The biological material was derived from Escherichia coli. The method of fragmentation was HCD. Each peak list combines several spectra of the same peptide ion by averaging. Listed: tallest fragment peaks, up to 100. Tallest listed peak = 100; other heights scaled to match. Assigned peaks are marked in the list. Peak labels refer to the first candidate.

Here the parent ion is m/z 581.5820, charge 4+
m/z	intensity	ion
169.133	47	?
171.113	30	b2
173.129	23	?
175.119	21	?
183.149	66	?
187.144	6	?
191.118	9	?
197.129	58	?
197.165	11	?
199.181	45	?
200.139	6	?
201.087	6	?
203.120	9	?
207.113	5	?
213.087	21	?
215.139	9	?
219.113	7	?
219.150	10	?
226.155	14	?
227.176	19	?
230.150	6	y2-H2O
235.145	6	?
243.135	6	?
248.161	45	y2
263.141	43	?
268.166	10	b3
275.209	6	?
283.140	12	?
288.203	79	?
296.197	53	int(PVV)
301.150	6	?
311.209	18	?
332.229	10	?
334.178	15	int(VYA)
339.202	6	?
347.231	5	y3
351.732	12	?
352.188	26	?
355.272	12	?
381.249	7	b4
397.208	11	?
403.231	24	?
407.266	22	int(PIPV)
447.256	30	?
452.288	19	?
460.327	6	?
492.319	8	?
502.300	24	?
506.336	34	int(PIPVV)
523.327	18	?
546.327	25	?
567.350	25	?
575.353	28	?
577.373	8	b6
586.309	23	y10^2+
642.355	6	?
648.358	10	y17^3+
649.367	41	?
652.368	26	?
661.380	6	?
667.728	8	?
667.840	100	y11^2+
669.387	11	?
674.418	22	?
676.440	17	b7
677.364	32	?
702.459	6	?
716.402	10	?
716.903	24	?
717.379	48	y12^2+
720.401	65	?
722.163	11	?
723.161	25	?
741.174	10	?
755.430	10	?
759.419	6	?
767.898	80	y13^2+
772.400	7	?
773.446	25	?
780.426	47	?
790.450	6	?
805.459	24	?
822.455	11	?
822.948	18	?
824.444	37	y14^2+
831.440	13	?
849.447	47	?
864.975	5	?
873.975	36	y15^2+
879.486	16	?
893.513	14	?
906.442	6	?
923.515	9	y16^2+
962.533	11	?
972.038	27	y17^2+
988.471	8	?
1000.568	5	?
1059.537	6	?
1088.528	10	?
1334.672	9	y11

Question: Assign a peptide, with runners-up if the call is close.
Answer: GLPIPVVITVYADRSFTFVTK
Reliability: 99%

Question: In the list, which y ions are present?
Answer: y2, y3, y10, y11, y12, y13, y14, y15, y16 and y17.

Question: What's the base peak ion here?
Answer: That peak, m/z 667.840, is y11^2+: the last 11 residues (YADRSFTFVTK), charge 2+.

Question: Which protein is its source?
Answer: Large ribosomal subunit protein uL11 (rplK, P0A7J7), residues 52 to 72.